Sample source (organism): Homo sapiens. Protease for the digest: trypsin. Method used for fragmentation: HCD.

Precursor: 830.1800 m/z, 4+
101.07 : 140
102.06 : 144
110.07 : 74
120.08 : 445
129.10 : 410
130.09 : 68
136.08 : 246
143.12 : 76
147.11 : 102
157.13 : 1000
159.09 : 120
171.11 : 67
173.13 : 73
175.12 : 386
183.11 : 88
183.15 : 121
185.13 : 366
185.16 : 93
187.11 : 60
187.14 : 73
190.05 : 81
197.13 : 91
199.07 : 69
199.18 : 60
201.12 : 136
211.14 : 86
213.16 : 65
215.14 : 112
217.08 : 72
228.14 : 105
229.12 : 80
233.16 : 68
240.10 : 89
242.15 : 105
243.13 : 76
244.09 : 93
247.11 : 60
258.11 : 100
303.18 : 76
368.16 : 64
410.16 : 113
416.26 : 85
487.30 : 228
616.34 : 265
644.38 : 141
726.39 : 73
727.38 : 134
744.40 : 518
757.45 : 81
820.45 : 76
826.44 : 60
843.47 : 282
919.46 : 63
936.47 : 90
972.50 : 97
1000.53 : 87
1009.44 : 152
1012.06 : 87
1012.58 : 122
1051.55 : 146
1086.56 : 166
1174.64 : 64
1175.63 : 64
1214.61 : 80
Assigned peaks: 175.12 = y1 +R; 303.18 = y2 +Q; 416.26 = y3 +L; 487.30 = y4 +A; 616.34 = y5 +E; 744.40 = y6 +Q; 843.47 = y7 +V; 972.50 = y8 +E; 1086.56 = y9 +N; 1214.61 = y10 +Q; 185.13 = b2 +AI; 726.39 = y6-H2O; 727.38 = y6-NH3; 826.44 = y7-NH3; 157.13 = a2; 173.13 = internal LS-CO; 183.11 = internal LS-H2O; 187.11 = internal SV; 187.14 = internal TL-CO; 197.13 = internal TL-H2O; 199.07 = internal ES-H2O; 201.12 = internal LS; 215.14 = internal TL; 217.08 = internal ES; 228.14 = internal VQ; 229.12 = internal EV; 240.10 = internal EQ-H2O; 242.15 = internal QL; 243.13 = internal IE; 244.09 = internal NE; 258.11 = internal EQ; 101.07 = imm Q; 102.06 = imm E
Assignment: AIESMEQQLSELKKTLSSVQNEVQEALQR isolated at M+1
Posterior probability: 0.40
Other possibilities: AIESMEQQ[Deamidated]LSELKKTLSSVQNEVQEALQR, probability 0.20; AIESMEQ[Deamidated]QLSELKKTLSSVQNEVQEALQR, probability 0.20
Protein: Nucleoprotein TPR (TPR, P12270) | Residues: 1025-1053 | Taxon: Homo sapiens | Measured neutral mass: 3316.691 Da (M+1 peak)